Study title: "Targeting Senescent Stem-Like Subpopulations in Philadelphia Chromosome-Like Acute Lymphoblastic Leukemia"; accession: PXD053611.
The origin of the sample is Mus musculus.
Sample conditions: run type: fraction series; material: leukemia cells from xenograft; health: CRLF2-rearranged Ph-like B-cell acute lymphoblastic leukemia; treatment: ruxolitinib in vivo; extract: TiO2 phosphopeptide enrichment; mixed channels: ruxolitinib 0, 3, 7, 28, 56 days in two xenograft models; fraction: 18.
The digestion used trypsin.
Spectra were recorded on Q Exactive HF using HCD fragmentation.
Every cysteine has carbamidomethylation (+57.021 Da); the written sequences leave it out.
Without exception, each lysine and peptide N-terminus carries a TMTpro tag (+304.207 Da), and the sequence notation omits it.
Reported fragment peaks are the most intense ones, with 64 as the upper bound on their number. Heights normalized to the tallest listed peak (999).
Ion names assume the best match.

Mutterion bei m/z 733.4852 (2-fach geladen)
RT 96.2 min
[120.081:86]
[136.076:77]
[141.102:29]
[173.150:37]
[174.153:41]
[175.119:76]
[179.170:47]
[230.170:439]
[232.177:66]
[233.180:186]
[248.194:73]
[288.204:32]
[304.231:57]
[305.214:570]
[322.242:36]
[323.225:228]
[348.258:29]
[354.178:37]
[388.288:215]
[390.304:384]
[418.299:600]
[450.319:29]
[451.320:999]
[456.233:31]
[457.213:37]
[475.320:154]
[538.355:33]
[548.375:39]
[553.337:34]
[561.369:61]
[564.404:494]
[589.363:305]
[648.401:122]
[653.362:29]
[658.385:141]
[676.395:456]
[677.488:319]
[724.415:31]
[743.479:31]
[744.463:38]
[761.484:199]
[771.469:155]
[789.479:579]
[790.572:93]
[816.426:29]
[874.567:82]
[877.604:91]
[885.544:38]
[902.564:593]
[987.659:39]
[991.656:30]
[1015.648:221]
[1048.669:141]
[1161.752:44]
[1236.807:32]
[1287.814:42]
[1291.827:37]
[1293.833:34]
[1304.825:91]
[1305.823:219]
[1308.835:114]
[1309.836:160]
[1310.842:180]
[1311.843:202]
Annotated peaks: y1 451.320 | y2 564.404 | y3 677.488 | y4 790.572 | y5 877.604 | y6 991.656 | y7 1048.669 | b1 418.299 | b2 475.320 | b3 589.363 | b4 676.395 | b5 789.479 | b6 902.564 | b7 1015.648 | b4-H2O 658.385 | b5-H2O 771.469 | b6-NH3 885.544 | a1 390.304 | a3 561.369 | a4 648.401 | a5 761.484 | a6 874.567 | a7 987.659 | intact tag 305.214
What it could be:
1. LGNSLLLK | 0.99
Mods: only the fixed ones
Molecular formula: C55[13C]14H122N12[15N]4O17
Matched intensity: 67%
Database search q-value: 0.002
From protein: Cleavage and polyadenylation specificity factor subunit 1 (Cpsf1, Q9EPU4)
Residues whose order the peaks leave open: none